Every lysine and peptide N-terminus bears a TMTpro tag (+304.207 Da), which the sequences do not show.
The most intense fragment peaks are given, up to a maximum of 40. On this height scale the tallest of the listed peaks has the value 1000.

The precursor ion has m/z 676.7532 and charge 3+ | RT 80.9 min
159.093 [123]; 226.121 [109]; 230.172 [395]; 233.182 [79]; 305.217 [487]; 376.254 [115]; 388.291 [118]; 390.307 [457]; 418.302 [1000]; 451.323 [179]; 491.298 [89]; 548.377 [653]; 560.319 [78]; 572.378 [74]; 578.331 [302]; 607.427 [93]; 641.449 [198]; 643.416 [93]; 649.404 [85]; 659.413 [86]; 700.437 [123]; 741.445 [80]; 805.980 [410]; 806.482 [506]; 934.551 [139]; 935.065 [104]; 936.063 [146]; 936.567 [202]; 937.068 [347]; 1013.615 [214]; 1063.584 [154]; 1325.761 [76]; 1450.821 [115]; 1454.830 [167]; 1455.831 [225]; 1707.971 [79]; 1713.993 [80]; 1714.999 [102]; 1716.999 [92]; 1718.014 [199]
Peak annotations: y1 +K 451.323 | y2 +P 548.377 | y8 2+ 805.980 | b1 +L 418.302 | b3 +PQ 643.416 | y3-H2O 659.413 | a1 390.307 | internal-PQFKEE 1063.584 | tag ion 305.217 | y8 2+ M+1 806.482
First choice: LPQFKEEPK, 0.98
Chemical formula: C76[13C]21H157N15[15N]6O24
Monoisotopic mass: 2027.2237 Da
Mass error: +6.9 ppm
Intensity explained: 48%
Cleavages seen: 4 of 8
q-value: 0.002

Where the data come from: Sample species: Mus musculus. Digestion of the proteins employed trypsin. Spectra were acquired by HCD fragmentation; the instrument was Orbitrap Exploris 480.